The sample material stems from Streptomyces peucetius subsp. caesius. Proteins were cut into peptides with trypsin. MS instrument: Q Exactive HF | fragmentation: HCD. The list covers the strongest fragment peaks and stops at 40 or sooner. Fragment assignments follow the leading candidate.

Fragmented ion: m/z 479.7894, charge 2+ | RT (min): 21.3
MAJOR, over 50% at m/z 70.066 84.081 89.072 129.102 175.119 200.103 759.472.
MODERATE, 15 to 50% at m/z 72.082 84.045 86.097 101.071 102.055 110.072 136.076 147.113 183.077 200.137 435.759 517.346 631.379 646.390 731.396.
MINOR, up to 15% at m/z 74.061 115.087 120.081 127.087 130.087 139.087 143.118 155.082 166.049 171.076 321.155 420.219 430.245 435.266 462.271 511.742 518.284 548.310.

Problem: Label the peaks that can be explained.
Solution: 129.102 y1-H2O+; 200.103 b2+; 84.081 imm(K-NH3); 759.472 y6+; 183.077 b2-NH3+; 86.097 imm(L/I); 646.390 y5+; 517.346 y4+; 435.759 y7-NH3++; 84.045 imm(E-H2O); 102.055 imm(E); 101.071 imm(Q); 147.113 y1+; 130.087 y1-NH3+; 435.266 y7-H2O++; 74.061 imm(T)

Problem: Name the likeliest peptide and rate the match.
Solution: AQLETLRK (99%)

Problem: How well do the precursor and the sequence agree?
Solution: Using the theoretical m/z of 479.7876, one obtains an error of +3.7 ppm.